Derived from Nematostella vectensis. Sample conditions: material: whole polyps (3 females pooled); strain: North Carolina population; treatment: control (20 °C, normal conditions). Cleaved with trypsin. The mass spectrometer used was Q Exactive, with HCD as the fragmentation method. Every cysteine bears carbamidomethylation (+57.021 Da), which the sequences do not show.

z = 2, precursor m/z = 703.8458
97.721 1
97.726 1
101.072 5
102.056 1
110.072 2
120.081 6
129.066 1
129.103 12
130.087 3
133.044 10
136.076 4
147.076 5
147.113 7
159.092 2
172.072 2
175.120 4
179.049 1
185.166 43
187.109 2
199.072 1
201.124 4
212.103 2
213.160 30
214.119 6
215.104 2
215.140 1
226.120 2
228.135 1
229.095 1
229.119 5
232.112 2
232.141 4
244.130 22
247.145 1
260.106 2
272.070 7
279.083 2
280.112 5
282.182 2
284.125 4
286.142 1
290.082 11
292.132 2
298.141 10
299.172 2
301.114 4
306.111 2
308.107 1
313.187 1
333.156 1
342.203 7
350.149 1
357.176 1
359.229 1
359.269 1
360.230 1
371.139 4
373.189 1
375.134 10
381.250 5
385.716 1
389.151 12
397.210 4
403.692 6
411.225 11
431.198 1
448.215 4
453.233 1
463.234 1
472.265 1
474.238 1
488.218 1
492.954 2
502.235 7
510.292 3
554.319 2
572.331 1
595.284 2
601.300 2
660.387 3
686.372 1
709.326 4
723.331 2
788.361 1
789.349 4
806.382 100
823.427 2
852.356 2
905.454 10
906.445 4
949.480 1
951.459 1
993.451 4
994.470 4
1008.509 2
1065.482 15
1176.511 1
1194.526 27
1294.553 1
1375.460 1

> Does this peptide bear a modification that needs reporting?
Nope.

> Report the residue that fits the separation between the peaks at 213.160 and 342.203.
Peak-to-peak difference 129.043; matches glutamate (E), residue mass 129.043.

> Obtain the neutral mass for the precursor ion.
1405.677 Da; that is (m/z − 1.00728) times 2.

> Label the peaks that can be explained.
102.056 imm. E
120.081 imm. F
133.044 imm. C(cam)
175.120 y1
185.166 a2
201.124 internal VE-CO
212.103 internal PN
213.160 b2
229.119 internal VE
232.112 internal CV-CO
232.141 y2
260.106 internal CV
272.070 internal EC-H2O
290.082 internal EC
342.203 b3
371.139 internal VEC-H2O
389.151 internal VEC
403.692 y7^2
448.215 y4
453.233 y8^2
474.238 a4
488.218 internal VECV
502.235 b4
595.284 y5
601.300 b5
709.326 y6
788.361 y7-H2O
789.349 y7-NH3
806.382 y7
905.454 y8
1065.482 y9
1176.511 y10-H2O
1194.526 y10

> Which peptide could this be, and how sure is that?
IVECVPNFSEGR
Est. probability: 0.99

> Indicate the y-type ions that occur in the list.
y1, y2, y4, y5, y6, y7, y8, y9 and y10.

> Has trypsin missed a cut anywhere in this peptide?
Zero.

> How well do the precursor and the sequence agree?
The deviation from the calculated m/z of 703.8403 is +7.8 ppm.

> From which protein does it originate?
Formimidoyltransferase-cyclodeaminase (NEMVEDRAFT_v1g162049, A7RRV9), residues 36 to 47.